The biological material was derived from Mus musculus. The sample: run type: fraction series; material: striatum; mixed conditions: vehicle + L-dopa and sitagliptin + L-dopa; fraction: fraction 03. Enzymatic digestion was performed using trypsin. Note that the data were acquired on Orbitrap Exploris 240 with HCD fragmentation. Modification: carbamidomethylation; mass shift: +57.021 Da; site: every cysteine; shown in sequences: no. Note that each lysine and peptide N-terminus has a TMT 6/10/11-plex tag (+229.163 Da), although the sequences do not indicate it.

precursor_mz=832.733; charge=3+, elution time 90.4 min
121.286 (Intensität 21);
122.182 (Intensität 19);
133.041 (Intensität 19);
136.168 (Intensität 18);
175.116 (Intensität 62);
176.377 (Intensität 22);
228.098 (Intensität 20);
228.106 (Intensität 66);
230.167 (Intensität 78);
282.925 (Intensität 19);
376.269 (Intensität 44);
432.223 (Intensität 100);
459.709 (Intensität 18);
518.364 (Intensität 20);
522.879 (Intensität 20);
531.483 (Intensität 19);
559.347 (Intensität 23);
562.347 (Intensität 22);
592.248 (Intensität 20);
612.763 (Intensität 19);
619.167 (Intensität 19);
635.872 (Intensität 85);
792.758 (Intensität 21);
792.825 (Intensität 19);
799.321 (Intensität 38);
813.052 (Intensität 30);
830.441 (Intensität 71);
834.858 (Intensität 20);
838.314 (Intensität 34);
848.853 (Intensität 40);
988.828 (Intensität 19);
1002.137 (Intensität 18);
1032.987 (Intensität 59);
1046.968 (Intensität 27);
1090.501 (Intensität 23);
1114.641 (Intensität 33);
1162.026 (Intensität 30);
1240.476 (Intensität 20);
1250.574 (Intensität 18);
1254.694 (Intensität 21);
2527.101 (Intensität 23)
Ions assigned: 432.223 (b2+); 635.872 (y11++); 230.167 (cleaved tag); 175.116 (y1+); 1032.987 (y17++); 848.853 (b12++); 799.321 (b11++); 838.314 (b5+); 1114.641 (y10+); 1090.501 (y18++); 559.347 (y5+); 592.248 (b3+); 133.041 (imm C(cam))
Putative IDs: {"SN[+0.9840]CMDCLDRTNVIQSLLAR": 0.99}
Formula: C98[13C]4H175N30[15N]O35S3
Monoisotopic mass: 2495.2134 Da
Share of listed intensity explained: 47%
Bonds covered: 10 of 18
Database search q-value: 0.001
Source protein: Phosphatidylinositol-3-phosphatase SAC1 (Sacm1l, Q9EP69)
Organism: Mus musculus
Stretches of unproven order: M4-D5, C6-D8, T10-N11, I13-Q14, S15-A18